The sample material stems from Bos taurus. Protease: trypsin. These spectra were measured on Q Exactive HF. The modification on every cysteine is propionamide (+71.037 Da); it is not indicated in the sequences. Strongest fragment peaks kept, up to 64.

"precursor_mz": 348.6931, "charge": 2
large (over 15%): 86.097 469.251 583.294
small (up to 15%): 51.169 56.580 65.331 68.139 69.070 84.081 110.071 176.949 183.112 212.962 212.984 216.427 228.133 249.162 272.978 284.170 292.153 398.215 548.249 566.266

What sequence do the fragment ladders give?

Precursor neutral mass is 695.372 Da (m/z 348.6931, charge state 2+).

y fragments, read from the C-terminus, starting with one water and one proton (19.018):
y2 284.170: +265.152 = a gap (could be H + K, in either order)
y(n) 398.215: +114.045 = a mass that would fit N, or G + G
y(n) 469.251: +71.036 = A
y(n) 583.294: +114.043 = N
Whole peptide (MH+) minus the last y ion: 113.08 = L/I

Together the steps give LNA[gap 114.045][gap 265.152], with each open stretch written as its mass. Leu and Ile weigh the same, so both are written L.

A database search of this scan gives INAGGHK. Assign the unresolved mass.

GG weighs 114.043, for the gap of 114.045.
HK weighs 265.154, for the gap of 265.152.
The peptide's calculated mass is 695.371 Da.

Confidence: 95%
Peaks accounted for: 84.081 (imm. K-NH3); 86.097 (imm. L/I); 110.071 (imm. H); 228.133 (b2); 284.170 (y2); 292.153 (y6++); 398.215 (y4); 469.251 (y5); 566.266 (y6-NH3); 583.294 (y6)